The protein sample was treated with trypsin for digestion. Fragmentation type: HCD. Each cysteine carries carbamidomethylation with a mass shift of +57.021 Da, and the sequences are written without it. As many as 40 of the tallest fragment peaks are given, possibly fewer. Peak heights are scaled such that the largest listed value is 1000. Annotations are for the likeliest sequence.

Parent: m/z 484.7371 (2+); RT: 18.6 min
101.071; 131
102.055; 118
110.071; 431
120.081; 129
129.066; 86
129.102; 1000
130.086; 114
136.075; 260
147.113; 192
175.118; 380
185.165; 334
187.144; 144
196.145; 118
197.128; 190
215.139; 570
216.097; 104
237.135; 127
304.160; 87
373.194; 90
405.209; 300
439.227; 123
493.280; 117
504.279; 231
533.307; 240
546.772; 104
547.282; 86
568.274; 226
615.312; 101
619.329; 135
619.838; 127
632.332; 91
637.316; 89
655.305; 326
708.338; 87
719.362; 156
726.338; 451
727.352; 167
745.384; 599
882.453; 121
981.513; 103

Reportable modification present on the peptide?
The answer is no.

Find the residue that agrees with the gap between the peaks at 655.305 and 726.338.
The spacing comes out at 71.033. That corresponds to alanine (A), residue mass 71.037.

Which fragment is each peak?
175.118 (y1+), 304.160 (y2+), 405.209 (y3+), 568.274 (y4+), 655.305 (y5+), 726.338 (y6+), 708.338 (y6-H2O+), 102.055 (a1+), 215.139 (a2+), 136.075 (immonium Y)

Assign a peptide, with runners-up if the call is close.
* ELASYTER - 99%
Further peaks fit a co-eluting peptide: ITHSPTVSQVTER, charge 3, m/z 485.59; its peaks: 439.227 (b4+), 504.279 (y4+), 632.332 (y5+), 719.362 (y6+)